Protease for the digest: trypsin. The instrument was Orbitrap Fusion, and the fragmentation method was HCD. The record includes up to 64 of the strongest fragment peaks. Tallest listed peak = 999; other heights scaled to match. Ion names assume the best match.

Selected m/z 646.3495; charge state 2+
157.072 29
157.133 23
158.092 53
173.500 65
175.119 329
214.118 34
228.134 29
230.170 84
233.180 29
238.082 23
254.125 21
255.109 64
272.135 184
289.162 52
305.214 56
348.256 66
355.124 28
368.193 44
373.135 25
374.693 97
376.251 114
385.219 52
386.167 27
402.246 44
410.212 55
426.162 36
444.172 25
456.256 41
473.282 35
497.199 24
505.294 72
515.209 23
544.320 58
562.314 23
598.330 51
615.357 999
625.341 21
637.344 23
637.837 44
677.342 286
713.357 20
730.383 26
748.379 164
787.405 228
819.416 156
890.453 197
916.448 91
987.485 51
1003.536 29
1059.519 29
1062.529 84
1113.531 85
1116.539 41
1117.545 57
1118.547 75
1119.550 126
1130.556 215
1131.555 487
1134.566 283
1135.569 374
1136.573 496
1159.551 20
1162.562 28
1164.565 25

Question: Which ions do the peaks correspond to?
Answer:
175.12  y1
289.16  y2
402.25  y3
473.28  y4
544.32  y5
615.36  y6
730.38  y7
787.41  y8
916.45  y9
376.25  b1
505.29  b2
562.31  b3
677.34  b4
748.38  b5
819.42  b6
890.45  b7
1003.54  b8
158.09  y1-NH3
272.14  y2-NH3
385.22  y3-NH3
456.26  y4-NH3
598.33  y6-NH3
713.36  y7-NH3
348.26  a1
637.34  prec-H2O 2+
637.84  prec-NH3 2+
214.12  int AAA
228.13  int LN
373.14  int EGDA
305.21  intact tag

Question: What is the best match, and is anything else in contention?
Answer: (tmtpro)-AEGDAAALNR (confidence 99%)

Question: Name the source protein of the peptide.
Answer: Tropomyosin alpha-4 chain (Tpm4, P09495), residues 45 to 54.

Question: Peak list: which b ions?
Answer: b1, b2, b3, b4, b5, b6, b7 and b8.

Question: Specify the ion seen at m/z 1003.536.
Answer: At m/z 1003.536 the ion is b8, which denotes the first 8 residues (AEGDAAAL), charge 1+.

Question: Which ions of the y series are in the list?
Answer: y1, y2, y3, y4, y5, y6, y7, y8 and y9.